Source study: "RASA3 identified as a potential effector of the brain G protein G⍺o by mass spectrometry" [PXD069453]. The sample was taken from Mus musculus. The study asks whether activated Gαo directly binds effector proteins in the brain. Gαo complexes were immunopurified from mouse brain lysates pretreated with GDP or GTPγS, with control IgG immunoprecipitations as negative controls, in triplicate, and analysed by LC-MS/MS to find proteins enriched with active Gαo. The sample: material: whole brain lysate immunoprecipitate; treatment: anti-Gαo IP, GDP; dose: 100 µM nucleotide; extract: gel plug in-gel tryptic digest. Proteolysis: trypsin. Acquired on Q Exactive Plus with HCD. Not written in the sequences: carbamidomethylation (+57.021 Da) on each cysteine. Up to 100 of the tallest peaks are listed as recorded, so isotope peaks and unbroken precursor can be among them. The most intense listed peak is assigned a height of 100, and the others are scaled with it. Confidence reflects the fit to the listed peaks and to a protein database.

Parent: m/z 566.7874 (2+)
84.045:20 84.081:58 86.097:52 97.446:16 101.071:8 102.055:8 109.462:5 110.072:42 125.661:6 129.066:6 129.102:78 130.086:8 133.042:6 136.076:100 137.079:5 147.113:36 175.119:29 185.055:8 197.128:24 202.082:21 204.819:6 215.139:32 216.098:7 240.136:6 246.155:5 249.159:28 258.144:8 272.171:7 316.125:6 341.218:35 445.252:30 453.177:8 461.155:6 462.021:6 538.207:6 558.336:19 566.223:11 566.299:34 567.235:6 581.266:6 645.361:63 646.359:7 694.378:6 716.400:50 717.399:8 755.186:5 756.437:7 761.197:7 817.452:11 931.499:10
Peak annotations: [(84.05, "imm Q-17"), (86.10, "imm L/I"), (101.07, "imm Q"), (175.12, "y1"), (185.06, "b2-17"), (202.08, "b2"), (246.16, "y2"), (316.13, "b3"), (445.25, "y4"), (558.34, "y5"), (645.36, "y6"), (646.36, "y6 13C"), (716.40, "y7"), (717.40, "y7 13C"), (817.45, "y8"), (931.50, "y9")]
Possible peptides:
* SNNTASIAQAR: 0.99
Mods: none; Chemical formula: C44H77N17O18; Calculated monoisotopic mass: 1131.5632 Da; Precursor mass error: -2.6 ppm; Share of listed intensity explained: 35%; Cleavages seen: 8 of 10; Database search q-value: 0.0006; Cleavage: one end was not made by the enzyme; Stretches of unproven order: S1-N2, A8-Q9